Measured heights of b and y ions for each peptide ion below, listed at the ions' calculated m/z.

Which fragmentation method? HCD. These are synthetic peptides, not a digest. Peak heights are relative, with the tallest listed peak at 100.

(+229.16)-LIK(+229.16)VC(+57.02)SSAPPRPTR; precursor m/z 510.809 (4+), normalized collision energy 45
175.119 100 y1
276.167 3 y2
313.690 5 y5^2
343.254 60 b1
362.217 24 y6^2
373.219 49 y3
397.735 5 y7^2
407.302 92 b3^2
441.251 3 y8^2
456.338 39 b2
456.836 48 b4^2
484.767 6 y9^2
528.966 3 y12^3
529.320 5 y4
536.851 30 b5^2
564.783 7 y10^2
566.661 5 y13^3
580.367 30 b6^2
614.317 3 y11^2
622.706 2 b13^3
623.883 32 b7^2
626.373 5 y5
659.402 6 b8^2
723.426 13 y6
794.463 3 y7
849.488 3 y13^2
881.495 4 y8
968.527 4 y9
1128.558 6 y10
1227.626 3 y11

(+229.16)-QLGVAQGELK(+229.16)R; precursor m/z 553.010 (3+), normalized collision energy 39
175.119 100 y1
323.234 29 y3^2
358.229 62 b1
416.266 10 y5^2
471.313 19 b2
480.295 10 y6^2
515.814 14 y7^2
528.334 52 b3
593.859 38 y9^2
627.403 52 b4
650.401 67 y10^2
698.440 29 b5
741.956 43 b10^2
826.498 5 b6
831.525 10 y5
883.520 5 b7
1012.562 10 b8
1030.621 10 y7
1186.711 5 y9

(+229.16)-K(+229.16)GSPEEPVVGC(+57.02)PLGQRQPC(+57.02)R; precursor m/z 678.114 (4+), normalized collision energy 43
175.119 79 y1
294.218 17 b1^2
322.728 9 b2^2
335.150 7 y2
366.244 34 b3^2
432.202 32 y3
479.292 71 b5^2
543.813 100 b6^2
556.293 7 y9^2
560.261 10 y4
587.428 14 b1
592.340 67 b7^2
641.874 54 b8^2
644.450 6 b2
664.819 16 y11^2
691.408 13 b9^2
714.353 23 y12^2
719.919 14 b10^2
731.482 10 b3
763.888 9 y13^2
812.414 35 y14^2
957.577 6 b5
989.983 8 y17^2
1086.620 11 b6